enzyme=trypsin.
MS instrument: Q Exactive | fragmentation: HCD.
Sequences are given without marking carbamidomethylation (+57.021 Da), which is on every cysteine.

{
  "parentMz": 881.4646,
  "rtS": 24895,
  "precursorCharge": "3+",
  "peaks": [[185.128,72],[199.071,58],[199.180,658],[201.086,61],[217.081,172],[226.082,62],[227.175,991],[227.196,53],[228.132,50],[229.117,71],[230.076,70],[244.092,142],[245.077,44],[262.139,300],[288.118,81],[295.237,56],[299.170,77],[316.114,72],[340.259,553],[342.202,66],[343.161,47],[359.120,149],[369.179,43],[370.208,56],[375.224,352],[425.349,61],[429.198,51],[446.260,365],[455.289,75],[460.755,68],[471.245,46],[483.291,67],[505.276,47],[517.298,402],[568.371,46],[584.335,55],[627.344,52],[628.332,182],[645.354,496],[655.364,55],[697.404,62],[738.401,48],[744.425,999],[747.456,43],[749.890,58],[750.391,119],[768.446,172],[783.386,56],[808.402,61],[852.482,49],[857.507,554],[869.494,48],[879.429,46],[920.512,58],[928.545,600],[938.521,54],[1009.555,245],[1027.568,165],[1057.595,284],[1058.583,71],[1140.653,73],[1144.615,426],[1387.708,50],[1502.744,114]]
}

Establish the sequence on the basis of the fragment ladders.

In neutral form, the 3+ precursor at m/z 881.4646 has a mass of 2641.372 Da.

The y series is read from the C-terminus and starts from water plus a proton (19.018):
y2 262.139: +243.121 = perhaps D + K, or R + S (order unknown)
y3 375.224: +113.085 = L/I
y4 446.260: +71.036 = A
y5 517.298: +71.038 = A
y6 645.354: +128.056 = Q
y7 744.425: +99.071 = V
y8 857.507: +113.082 = L/I
y9 928.545: +71.038 = A
y10 1057.595: +129.050 = E
y11 1144.615: +87.020 = S
y13 1387.708: +243.093 = perhaps D + Q, or E + N, or G + W (order unknown)
y14 1502.744: +115.036 = D
Taking the last y ion from MH+ leaves 1139.64 = residues not identified by this step

Start at 1.007 (a proton) and follow the b series from the N-terminus:
b2 227.175: +226.168 = possibly L/I + L/I
b3 340.259: +113.084 = L/I
b5 568.371: +228.112 = perhaps D + L/I, or E + V, or M + P (order unknown)
b6 697.404: +129.033 = E
b7 768.446: +71.042 = A
b8 869.494: +101.048 = T
b10 1027.568: +158.074 = perhaps A + S, or G + T (order unknown)
b11 1140.653: +113.085 = L/I

What the steps support is [gap 226.168]L[gap 228.112]EAT[gap 158.074]LD[gap 243.093]SEALVQAAL[gap 243.121]; they leave the rest open. Read L as L or I.

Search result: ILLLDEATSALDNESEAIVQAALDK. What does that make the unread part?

226.168 Da is IL, whose residues add up to 226.168.
228.112 Da is LD, whose residues add up to 228.111.
158.074 Da is SA, whose residues add up to 158.069.
243.093 Da is NE, whose residues add up to 243.086.
243.121 Da is DK, whose residues add up to 243.122.
Its calculated mass is 2641.370 Da, and the precursor gives 2641.372.

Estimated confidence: almost certain, 99%
Labelled peaks: 744.43 [y7] | 227.18 [b2] | 199.18 [a2] | 928.55 [y9] | 857.51 [y8] | 340.26 [b3] | 645.35 [y6] | 1144.62 [y11] | 517.30 [y5] | 446.26 [y4] | 375.22 [y3] | 262.14 [y2] | 1057.60 [y10] | 1009.56 [b10-H2O] | 628.33 [y6-NH3] | 217.08 [internal ES] | 768.45 [b7] | 1027.57 [b10] | 359.12 [internal DNE] | 244.09 [internal NE] | 1502.74 [y14] | 288.12 [internal SEA] | 299.17 [internal VQA] | 455.29 [internal LLLD] | 1140.65 [b11] | 185.13 [internal AL] | 316.11 [internal DEA] | 229.12 [internal LD] | 230.08 [internal DN] | 342.20 [internal LLD] | 226.08 [internal NE-H2O] | 697.40 [b6] | 808.40 [y15(2+)] | 201.09 [internal EA] | 199.07 [internal ES-H2O] | 370.21 [internal VQAA] | 938.52 [b9-H2O] | 627.34 [y6-H2O] | 429.20 [internal LDEA] | 228.13 [internal VQ] | 1387.71 [y13] | 869.49 [b8] | 343.16 [internal LDN] | 471.25 [internal LLDE] | 568.37 [b5] | 245.08 [internal DE]